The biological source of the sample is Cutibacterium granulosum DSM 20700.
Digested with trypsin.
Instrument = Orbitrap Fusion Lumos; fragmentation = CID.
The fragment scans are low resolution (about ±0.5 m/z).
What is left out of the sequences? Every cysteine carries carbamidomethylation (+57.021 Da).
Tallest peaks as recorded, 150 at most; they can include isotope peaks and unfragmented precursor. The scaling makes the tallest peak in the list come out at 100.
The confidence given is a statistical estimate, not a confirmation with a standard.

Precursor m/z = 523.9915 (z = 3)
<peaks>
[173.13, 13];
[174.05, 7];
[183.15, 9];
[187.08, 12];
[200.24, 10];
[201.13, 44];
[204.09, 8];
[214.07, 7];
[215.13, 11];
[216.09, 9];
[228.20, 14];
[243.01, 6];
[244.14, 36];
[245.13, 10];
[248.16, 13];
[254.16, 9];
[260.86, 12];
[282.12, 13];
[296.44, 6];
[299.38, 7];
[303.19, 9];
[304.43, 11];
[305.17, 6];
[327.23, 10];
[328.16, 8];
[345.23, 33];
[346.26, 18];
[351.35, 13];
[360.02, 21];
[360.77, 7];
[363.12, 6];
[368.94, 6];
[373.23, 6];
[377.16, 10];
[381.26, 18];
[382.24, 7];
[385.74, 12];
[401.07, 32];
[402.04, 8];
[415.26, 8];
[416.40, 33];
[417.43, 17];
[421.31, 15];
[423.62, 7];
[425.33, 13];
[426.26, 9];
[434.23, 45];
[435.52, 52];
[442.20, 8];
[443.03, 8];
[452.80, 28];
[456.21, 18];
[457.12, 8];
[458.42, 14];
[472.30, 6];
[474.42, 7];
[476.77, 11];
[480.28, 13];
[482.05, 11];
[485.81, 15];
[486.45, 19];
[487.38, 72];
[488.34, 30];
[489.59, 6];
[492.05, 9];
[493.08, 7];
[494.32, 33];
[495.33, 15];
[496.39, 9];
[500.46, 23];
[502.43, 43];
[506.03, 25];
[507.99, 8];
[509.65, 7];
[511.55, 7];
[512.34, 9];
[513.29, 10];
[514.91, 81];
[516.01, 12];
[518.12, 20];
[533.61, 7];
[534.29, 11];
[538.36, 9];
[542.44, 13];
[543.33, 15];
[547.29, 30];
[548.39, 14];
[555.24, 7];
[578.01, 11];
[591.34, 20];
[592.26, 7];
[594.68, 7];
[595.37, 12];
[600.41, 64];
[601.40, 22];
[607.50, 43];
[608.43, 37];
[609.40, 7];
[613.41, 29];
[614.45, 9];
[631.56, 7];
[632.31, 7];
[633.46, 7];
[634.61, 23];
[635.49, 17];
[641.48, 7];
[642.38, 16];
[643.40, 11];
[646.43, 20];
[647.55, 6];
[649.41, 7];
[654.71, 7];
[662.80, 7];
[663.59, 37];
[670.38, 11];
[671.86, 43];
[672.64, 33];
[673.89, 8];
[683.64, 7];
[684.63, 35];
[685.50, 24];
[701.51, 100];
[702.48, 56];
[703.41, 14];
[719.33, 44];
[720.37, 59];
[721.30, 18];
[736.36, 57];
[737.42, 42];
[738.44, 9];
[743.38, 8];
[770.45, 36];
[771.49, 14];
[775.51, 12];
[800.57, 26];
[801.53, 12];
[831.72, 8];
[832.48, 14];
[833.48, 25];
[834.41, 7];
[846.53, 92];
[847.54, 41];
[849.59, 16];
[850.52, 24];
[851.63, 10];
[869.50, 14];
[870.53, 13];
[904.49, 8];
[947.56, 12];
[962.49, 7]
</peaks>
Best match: VKKPTSEVTIALVGK (high, 99%)
Modified residues: none
Mass error: +1.6 ppm
Share of listed intensity explained: 28%
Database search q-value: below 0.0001
Source protein: CTP synthase (pyrG, U1GHT5)
Protein positions: 279-293
Residues whose order the peaks leave open: K3-S6, G14-K15
Assignments:
200.24  a2
204.09  y2
228.20  b2
303.19  y3
351.35  y7^2
385.74  b7^2 or b11^3
401.07  y8^2
416.40  y4
435.52  b8^2
485.81  b9^2
487.38  y5
488.34  y5+i
542.44  b10^2
578.01  b11^2
600.41  y6
601.40  y6+i
634.61  b12^2
641.48  b6
671.86  y13^2
701.51  y7
702.48  y7+i
736.36  y14^2
770.45  b7
771.49  b7+i
800.57  y8
801.53  y8+i
869.50  b8